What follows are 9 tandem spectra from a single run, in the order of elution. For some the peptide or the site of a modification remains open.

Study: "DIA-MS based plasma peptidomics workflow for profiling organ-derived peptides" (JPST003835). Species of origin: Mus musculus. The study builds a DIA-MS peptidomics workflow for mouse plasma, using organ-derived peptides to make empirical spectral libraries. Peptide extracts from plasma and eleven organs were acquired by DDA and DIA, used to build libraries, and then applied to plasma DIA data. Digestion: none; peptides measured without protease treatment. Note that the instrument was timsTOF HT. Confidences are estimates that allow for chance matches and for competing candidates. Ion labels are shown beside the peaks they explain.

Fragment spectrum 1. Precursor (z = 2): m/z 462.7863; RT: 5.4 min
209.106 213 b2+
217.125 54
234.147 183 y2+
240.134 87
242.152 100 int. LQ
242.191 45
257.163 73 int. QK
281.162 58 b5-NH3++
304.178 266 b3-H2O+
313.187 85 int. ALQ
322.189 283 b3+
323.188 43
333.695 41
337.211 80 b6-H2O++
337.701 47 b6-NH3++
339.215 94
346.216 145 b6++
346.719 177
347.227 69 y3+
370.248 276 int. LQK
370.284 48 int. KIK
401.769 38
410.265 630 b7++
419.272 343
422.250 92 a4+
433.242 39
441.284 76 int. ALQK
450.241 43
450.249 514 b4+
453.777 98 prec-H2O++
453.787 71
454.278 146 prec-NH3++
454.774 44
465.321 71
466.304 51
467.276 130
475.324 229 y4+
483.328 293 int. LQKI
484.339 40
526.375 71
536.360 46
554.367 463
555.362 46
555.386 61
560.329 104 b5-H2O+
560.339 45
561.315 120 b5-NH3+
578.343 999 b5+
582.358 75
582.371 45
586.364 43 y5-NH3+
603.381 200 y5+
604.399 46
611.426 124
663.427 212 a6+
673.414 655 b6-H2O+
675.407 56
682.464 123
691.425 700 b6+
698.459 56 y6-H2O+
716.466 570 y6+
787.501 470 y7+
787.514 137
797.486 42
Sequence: HALQKIKS
Certainty: firm
Could also be: none

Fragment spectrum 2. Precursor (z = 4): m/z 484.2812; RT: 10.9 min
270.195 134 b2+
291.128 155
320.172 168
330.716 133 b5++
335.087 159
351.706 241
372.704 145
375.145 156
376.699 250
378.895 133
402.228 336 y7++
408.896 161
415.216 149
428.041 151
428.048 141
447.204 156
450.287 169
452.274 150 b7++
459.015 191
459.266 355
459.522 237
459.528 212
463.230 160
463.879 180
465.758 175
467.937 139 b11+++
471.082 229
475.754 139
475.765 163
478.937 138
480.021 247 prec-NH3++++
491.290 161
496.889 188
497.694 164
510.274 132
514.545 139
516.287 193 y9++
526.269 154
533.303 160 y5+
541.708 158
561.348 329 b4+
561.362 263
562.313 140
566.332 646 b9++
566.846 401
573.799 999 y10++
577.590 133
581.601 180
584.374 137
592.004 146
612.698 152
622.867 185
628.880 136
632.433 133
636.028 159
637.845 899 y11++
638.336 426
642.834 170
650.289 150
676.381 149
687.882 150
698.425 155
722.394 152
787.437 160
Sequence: RIYKVKDLDNRGLSRT
Certainty: good
Could also be: none

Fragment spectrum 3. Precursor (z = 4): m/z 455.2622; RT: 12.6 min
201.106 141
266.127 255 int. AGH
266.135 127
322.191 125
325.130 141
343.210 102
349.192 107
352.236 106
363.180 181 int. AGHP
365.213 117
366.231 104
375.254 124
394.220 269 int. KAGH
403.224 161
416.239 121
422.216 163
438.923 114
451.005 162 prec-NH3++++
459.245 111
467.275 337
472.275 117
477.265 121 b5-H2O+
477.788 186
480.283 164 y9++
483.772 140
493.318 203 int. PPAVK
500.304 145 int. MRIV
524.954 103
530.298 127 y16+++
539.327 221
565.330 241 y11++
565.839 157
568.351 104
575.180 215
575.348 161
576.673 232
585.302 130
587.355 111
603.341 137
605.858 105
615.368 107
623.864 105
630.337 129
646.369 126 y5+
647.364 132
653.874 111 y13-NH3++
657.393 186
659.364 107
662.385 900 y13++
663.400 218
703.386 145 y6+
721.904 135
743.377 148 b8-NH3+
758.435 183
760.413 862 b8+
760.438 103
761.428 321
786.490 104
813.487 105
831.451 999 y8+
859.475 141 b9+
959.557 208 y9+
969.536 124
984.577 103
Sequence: TKAGHPPAVKAGGMRIVQ
Certainty: good
Could also be: none

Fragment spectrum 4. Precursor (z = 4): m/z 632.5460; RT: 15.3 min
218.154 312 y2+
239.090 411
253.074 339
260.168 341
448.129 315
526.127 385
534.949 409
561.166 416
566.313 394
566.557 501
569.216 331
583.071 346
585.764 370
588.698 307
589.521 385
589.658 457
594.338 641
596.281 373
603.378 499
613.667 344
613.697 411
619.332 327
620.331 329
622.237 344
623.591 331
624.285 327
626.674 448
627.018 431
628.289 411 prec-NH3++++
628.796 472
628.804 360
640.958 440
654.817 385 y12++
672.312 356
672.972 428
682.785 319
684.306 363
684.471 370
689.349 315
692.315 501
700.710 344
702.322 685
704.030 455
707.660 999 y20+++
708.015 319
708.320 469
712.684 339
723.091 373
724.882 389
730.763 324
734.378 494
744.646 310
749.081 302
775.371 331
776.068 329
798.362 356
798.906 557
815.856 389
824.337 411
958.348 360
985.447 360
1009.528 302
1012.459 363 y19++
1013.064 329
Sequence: FMKPGGENSRDYPDMAKEAGQKA
Certainty: tentative
Could also be: none

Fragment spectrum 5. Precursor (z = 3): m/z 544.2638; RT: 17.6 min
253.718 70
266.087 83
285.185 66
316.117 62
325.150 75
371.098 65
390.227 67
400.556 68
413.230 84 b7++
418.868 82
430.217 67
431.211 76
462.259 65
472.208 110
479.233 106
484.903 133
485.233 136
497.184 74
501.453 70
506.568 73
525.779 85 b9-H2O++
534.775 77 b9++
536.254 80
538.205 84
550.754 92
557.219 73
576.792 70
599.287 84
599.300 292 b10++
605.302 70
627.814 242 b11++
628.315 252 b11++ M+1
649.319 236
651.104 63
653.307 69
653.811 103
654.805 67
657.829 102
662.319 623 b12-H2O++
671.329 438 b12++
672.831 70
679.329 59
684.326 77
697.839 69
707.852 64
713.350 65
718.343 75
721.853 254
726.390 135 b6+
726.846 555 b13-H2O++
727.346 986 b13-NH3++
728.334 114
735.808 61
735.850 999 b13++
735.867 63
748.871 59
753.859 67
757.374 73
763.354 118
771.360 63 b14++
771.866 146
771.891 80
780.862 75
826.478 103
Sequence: HKAFLEVNEEGSEAA
Certainty: firm
Could also be: none

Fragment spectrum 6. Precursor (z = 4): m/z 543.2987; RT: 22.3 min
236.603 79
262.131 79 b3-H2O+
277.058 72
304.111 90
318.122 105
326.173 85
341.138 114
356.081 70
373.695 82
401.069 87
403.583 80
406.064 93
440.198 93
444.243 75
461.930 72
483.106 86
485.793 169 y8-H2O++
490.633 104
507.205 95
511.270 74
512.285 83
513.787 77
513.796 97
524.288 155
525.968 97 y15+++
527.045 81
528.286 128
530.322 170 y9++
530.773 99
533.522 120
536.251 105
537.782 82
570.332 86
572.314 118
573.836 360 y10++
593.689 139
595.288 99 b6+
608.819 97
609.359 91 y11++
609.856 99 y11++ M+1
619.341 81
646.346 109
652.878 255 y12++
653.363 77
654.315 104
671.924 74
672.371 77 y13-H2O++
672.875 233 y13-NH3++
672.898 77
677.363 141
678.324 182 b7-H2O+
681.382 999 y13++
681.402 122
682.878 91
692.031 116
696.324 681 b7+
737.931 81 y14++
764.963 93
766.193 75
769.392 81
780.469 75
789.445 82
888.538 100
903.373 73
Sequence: AAHSIDTLGSASARKEIAMIK
Certainty: good
Could also be: none

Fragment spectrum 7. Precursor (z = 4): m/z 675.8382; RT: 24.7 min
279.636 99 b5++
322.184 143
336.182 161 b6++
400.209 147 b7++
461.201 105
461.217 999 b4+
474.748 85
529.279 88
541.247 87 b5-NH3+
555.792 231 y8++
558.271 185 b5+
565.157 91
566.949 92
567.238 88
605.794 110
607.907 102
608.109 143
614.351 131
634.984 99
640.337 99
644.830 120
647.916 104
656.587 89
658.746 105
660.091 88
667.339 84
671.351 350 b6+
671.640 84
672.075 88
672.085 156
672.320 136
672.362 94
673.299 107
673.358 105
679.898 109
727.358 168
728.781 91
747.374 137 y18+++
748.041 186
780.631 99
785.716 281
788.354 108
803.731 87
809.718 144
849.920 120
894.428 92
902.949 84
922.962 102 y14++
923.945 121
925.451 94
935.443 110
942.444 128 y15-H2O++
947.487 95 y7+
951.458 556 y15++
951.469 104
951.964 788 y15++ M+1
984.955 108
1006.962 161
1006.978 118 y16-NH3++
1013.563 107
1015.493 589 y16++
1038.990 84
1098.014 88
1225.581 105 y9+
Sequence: M(+15.99)KANPIQGFSAKWDYDKNEWKK
Certainty: good
Could also be: none

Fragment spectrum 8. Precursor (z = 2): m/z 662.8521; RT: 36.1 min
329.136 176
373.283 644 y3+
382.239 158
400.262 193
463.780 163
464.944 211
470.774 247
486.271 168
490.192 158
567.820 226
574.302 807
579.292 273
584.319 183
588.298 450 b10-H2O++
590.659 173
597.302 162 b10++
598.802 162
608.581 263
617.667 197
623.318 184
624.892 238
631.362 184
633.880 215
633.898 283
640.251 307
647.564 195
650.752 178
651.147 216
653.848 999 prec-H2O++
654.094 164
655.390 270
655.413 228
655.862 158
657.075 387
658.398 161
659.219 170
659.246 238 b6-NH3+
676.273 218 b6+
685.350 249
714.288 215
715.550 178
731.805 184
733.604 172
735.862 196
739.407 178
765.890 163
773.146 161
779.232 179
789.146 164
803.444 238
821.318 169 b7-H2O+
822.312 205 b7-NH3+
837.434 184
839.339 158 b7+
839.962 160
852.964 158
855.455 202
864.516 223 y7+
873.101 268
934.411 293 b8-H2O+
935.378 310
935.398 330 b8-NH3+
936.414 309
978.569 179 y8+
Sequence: QSMNSQYLKLL
Certainty: firm
Could also be: none

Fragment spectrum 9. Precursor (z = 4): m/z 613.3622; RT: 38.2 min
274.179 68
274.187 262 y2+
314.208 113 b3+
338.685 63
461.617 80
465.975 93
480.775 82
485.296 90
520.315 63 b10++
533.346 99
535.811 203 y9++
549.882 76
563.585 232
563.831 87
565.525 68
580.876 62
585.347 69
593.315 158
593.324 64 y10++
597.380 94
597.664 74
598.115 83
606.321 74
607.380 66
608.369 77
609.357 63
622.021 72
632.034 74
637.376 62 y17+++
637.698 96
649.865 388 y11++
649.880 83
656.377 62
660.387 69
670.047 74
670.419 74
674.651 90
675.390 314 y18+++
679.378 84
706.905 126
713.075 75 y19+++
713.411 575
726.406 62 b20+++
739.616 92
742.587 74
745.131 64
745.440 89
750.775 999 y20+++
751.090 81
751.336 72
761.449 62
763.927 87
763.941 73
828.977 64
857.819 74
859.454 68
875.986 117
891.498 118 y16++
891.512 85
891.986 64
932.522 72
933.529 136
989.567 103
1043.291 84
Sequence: SLLLNKGAKNILDVARQLNDVR
Certainty: good
Could also be: none